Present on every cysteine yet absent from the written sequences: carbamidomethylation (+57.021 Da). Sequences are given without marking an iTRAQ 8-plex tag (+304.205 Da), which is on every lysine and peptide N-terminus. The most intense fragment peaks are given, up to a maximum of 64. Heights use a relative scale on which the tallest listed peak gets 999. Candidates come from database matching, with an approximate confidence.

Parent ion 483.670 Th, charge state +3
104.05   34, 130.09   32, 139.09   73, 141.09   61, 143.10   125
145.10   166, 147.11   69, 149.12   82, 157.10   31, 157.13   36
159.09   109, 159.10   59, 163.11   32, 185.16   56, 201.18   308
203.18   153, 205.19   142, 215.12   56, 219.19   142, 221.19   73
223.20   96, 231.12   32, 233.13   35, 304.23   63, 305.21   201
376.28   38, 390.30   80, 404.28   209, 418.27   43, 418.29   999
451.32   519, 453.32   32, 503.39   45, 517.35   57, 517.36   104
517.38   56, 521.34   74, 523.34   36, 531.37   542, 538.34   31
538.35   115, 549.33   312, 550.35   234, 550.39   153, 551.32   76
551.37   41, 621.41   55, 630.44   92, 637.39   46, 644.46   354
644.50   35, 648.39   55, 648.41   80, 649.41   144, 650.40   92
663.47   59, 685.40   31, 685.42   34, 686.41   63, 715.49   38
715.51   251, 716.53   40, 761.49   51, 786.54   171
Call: LLLAALVK (possible) or LLIAALVK (possible)
Leucine and isoleucine cannot be told apart here.
Neutral mass: 1447.988 Da
Peak annotations (top candidate):
451.32  y(1) +K
550.39  y(2) +V
663.47  y(3) +L
418.29  b(1) +L
531.37  b(2) +L
644.46  b(3) +L
715.51  b(4) +A
786.54  b(5) +A
390.30  a(1)
503.39  a(2)
305.21  whole tag

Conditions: Taxonomy: Felis catus. The proteins underwent trypsin digestion. Mass spectrometer used: TripleTOF 5600.